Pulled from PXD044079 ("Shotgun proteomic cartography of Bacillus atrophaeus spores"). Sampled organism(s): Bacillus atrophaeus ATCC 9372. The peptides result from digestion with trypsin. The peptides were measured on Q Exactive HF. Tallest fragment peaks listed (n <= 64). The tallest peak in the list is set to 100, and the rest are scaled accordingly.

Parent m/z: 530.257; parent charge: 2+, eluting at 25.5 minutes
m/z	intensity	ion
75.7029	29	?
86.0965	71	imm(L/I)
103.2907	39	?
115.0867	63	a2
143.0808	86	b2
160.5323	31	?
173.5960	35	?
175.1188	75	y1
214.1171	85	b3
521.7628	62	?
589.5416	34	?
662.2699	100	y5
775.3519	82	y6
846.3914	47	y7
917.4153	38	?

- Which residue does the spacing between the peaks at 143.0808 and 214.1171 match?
  gap=71.0363; residue=alanine (A); residue mass=71.0371

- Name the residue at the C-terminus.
  Arginine, symbol R.

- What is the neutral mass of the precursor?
  1058.499 Da, found by subtracting 1.00728 from the m/z and multiplying the difference by 2.

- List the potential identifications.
  AAAALEQDDR (prob. 0.99)

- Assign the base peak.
  Peak at m/z 662.2699, assigned y5: the last 5 residues (EQDDR), charge 1+.

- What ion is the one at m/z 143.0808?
  m/z 143.0808, ion b2, the first 2 residues (AA), charge 1+.

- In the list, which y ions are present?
  y1, y5, y6 and y7.

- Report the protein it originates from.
  DNA-directed DNA polymerase (BATR1942_12055, A0ABN3ZF81), residues 33 to 42.